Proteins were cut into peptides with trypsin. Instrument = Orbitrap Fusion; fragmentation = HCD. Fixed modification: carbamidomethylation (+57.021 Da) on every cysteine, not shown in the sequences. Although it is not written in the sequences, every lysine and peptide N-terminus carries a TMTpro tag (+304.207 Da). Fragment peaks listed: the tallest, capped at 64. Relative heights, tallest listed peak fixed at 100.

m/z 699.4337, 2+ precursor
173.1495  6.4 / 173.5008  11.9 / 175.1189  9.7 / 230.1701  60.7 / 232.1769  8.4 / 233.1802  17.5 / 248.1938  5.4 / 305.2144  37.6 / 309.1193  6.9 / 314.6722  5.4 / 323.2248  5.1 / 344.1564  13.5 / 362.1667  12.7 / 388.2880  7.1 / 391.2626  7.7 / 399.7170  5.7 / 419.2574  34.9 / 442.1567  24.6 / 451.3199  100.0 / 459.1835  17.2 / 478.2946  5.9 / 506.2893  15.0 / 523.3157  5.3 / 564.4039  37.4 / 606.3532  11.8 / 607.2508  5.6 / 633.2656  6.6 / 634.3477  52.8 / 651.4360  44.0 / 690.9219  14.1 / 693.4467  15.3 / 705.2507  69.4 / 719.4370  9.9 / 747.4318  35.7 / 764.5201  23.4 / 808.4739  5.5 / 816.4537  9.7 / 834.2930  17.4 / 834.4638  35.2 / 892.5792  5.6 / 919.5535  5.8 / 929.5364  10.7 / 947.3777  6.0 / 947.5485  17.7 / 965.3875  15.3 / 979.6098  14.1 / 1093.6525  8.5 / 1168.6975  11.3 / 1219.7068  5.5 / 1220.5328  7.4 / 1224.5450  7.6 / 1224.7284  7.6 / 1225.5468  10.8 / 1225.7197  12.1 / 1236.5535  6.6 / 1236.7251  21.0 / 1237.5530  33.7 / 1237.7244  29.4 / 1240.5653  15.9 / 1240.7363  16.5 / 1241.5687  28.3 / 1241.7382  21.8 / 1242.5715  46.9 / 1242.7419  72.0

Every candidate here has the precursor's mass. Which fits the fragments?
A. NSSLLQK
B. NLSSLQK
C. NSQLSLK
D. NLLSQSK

Option C, NSQLSLK. Matches among the b and y ions: 6 for A, 4 for B, 12 for C and 4 for D.

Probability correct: 0.99
Peak identities:
intact tag: 305.2144
a1+: 391.2626
b1+: 419.2574
y1+: 451.3199
a2+: 478.2946
b2+: 506.2893
y2+: 564.4039
a3+: 606.3532
b3+: 634.3477
y3+: 651.4360
precursor-NH3++: 690.9219
a4+: 719.4370
b4+: 747.4318
y4+: 764.5201
b5-H2O+: 816.4537
b5+: 834.4638
y5+: 892.5792
a6+: 919.5535
b6-H2O+: 929.5364
b6+: 947.5485
y6+: 979.6098